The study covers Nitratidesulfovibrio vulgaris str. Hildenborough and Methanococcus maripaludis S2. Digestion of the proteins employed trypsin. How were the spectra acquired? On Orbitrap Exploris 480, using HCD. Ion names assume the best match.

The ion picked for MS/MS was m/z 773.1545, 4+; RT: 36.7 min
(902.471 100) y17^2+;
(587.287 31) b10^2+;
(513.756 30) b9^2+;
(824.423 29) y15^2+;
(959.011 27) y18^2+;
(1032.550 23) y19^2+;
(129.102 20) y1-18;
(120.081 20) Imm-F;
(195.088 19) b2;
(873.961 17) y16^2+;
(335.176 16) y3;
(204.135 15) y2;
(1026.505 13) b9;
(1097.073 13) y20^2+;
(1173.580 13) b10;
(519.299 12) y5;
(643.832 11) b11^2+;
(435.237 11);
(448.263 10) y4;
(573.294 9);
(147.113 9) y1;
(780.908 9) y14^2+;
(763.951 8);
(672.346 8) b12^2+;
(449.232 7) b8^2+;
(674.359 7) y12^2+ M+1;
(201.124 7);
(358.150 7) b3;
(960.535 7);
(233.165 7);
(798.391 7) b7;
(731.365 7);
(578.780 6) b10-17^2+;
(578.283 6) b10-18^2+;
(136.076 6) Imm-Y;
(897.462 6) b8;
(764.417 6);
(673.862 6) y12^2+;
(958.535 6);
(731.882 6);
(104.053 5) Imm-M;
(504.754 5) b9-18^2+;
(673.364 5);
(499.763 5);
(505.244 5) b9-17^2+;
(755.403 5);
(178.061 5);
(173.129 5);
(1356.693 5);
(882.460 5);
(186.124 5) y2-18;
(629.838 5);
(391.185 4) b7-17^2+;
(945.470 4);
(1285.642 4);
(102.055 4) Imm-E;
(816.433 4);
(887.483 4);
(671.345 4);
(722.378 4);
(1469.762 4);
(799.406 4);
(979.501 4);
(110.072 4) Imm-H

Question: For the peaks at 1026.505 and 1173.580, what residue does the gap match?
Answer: The spacing comes out at 147.075. That corresponds to phenylalanine (F), residue mass 147.068.

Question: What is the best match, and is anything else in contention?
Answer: GHYKPSQVEFIGVSVDESRDQLVALMGK, 0.99

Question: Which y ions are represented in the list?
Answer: y1, y2, y3, y4, y5, y12, y14, y15, y16, y17, y18, y19 and y20.